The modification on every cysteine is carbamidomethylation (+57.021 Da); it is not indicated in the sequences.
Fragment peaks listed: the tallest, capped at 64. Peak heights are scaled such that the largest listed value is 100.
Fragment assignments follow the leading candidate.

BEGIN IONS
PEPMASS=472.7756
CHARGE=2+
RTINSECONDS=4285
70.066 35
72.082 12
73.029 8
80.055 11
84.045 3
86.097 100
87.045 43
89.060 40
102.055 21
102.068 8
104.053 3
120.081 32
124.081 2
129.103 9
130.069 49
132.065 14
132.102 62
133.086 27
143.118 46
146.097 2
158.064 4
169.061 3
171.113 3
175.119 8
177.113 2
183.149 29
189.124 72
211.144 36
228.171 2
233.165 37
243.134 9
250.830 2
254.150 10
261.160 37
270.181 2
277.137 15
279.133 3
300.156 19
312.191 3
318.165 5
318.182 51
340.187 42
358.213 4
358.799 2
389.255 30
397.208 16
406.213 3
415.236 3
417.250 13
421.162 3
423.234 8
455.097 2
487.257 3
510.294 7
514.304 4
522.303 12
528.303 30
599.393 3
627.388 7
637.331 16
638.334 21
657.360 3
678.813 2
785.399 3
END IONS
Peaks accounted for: y1+ 132.102, y2+ 189.124, y3+ 318.165, y5+ 528.303, b2+ 261.160, b3+ 318.182, b4+ 417.250, b5+ 514.304, b6+ 627.388, y2-H2O+ 171.113, y3-H2O+ 300.156, y5-H2O+ 510.294, a2+ 233.165, a4+ 389.255, a6+ 599.393, internal-PL-CO 183.149, internal-PL 211.144, internal-LE 243.134, internal-GVP 254.150, internal-LGV 270.181, internal-PLE 340.187, internal-PLEG 397.208, immonium P 70.066, immonium V 72.082, immonium E-H2O 84.045, immonium L/I 86.097, immonium E 102.055, immonium F 120.081
Suggested sequence: FLGVPLEGL [secure]
Elemental formula: C46H73N9O12 | Mass error: -1.3 ppm | Protein match: Photosystem I assembly protein Ycf4 (ycf4, P72705) | Position in protein: 180-188 | Protein's organism: Synechocystis sp. | Measured neutral mass: 943.537 Da | Order taken from the database: F1-L2

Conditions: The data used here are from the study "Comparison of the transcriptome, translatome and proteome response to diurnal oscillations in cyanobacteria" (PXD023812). Biological source: Synechocystis sp. PCC 6803 substr. GT-I. Recorded for this sample: strain: PCC 6803 substrain GT-I; material: cells; medium: BG-11; setting: turbidostat photobioreactor, artificial day-night light regime, 7% CO2. For digestion, trypsin was used. Precursors were fragmented using HCD; instrument: Q Exactive HF.